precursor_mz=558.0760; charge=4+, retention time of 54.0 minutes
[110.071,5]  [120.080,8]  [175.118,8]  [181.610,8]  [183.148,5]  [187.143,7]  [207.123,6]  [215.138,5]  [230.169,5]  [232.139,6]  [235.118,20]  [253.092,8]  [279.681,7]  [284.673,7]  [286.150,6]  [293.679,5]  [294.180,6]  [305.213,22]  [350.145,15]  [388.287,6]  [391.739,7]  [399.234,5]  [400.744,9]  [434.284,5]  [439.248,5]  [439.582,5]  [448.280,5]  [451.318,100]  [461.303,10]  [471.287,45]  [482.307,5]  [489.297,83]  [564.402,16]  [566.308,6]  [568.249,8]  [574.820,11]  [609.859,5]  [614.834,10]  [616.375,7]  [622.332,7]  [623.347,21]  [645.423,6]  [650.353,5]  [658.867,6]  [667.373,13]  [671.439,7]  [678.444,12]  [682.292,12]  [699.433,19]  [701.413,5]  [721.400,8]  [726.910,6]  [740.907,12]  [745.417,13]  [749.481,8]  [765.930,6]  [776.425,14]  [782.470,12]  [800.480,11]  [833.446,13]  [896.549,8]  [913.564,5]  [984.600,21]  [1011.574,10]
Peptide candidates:
- [TMTpro]-PSPLTLAPHDFANIK[TMTpro], probability 0.99
Modified residues: a TMTpro tag on the N-terminus and a TMTpro tag on K15
Chemical formula: C91[13C]14H167N21[15N]4O27
Precursor error: -2.9 ppm
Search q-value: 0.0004
Source protein: Coatomer subunit beta (COPB1, P53618)
Protein's organism: Homo sapiens
Neutral mass: 2228.275 Da
Residues the ladder does not order: P1-S2, P3-L4
Fragment ions:
451.318 → y1
564.402 → y2
678.444 → y3
749.481 → y4
896.549 → y5
1011.574 → y6
574.820 → y7^2
623.347 → y8^2
658.867 → y9^2
439.582 → y9^3
765.930 → y11^2
489.297 → b2
699.433 → b4
800.480 → b5
913.564 → b6
984.600 → b7
609.859 → b9^2
667.373 → b10^2
740.907 → b11^2
776.425 → b12^2
833.446 → b13^2
566.308 → y7-NH3^2
614.834 → y8-NH3^2
650.353 → y9-NH3^2
471.287 → b2-H2O
782.470 → b5-H2O
461.303 → a2
671.439 → a4
187.143 → LT-CO internal
207.123 → PH-CO internal
215.138 → LT internal
235.118 → PH internal
253.092 → HD internal
350.145 → PHD internal
568.249 → PHDFA internal
682.292 → PHDFAN internal
110.071 → imm. H
120.080 → imm. F
305.213 → whole tag

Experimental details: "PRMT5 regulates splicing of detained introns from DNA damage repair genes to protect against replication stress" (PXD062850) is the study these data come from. The sample was taken from Homo sapiens. The sample: material: Merkel cell carcinoma cells. The sample was digested using trypsin. Data were collected with HCD fragmentation on Orbitrap Eclipse.